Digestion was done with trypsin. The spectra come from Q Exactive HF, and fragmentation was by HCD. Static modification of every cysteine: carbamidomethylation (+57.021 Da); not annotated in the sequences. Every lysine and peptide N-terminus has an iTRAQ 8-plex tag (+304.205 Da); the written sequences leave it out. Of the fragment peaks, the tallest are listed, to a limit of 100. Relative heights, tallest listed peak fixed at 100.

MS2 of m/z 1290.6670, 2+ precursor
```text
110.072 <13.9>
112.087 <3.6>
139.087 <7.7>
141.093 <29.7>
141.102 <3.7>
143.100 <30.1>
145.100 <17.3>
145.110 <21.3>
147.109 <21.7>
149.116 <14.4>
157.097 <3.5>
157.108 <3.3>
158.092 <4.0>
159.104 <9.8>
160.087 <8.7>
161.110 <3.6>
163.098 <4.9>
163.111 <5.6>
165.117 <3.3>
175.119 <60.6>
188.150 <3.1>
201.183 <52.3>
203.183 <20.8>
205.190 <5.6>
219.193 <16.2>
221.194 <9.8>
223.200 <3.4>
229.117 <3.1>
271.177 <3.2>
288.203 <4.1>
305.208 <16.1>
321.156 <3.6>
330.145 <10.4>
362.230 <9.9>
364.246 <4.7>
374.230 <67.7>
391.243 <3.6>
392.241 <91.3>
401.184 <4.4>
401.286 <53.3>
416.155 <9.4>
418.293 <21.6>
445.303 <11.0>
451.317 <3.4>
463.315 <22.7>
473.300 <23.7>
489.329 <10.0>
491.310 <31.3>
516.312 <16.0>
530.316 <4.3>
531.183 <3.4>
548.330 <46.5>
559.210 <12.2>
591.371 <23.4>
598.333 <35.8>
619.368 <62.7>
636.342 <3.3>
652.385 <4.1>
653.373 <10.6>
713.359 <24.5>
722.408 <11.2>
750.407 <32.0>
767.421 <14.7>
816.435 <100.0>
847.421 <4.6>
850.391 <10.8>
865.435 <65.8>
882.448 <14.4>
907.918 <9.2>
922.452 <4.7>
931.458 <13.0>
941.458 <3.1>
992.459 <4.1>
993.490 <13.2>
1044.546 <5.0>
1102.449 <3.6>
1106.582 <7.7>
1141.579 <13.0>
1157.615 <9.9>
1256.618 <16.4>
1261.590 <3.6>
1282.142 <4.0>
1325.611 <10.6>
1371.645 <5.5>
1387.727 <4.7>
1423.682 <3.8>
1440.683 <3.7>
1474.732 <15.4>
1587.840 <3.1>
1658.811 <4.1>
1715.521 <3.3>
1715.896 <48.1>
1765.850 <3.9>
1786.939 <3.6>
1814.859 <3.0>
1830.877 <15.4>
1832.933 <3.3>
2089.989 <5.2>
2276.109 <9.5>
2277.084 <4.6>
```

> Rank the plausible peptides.
SVGAMN[Deamidated]GAISTEILDYHDLLR, secure, 99%

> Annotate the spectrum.
110.072 -> H immonium; 112.087 -> R-NH3 immonium; 157.097 -> int VG; 157.108 -> y(1)-H2O; 158.092 -> y(1)-NH3; 175.119 -> y(1); 229.117 -> int LD; 271.177 -> y(2)-NH3; 288.203 -> y(2); 364.246 -> a(1); 392.241 -> b(1); 401.286 -> y(3); 416.155 -> int DYH; 463.315 -> a(2); 473.300 -> b(2)-H2O; 491.310 -> b(2); 516.312 -> y(4); 530.316 -> b(3)-H2O; 531.183 -> int DYHD; 548.330 -> b(3); 591.371 -> a(4); 619.368 -> b(4); 636.342 -> y(5)-NH3; 653.373 -> y(5); 722.408 -> a(5); 750.407 -> b(5); 816.435 -> y(6); 847.421 -> b(6)-H2O; 865.435 -> b(6); 922.452 -> b(7); 931.458 -> y(7); 993.490 -> b(8); 1044.546 -> y(8); 1106.582 -> b(9); 1157.615 -> y(9); 1282.142 -> precursor-NH3(2+); 1387.727 -> y(11); 1423.682 -> b(12); 1474.732 -> y(12); 1587.840 -> y(13); 1715.896 -> y(15); 1830.877 -> y(16); 2089.989 -> y(19); 2276.109 -> b(19)-NH3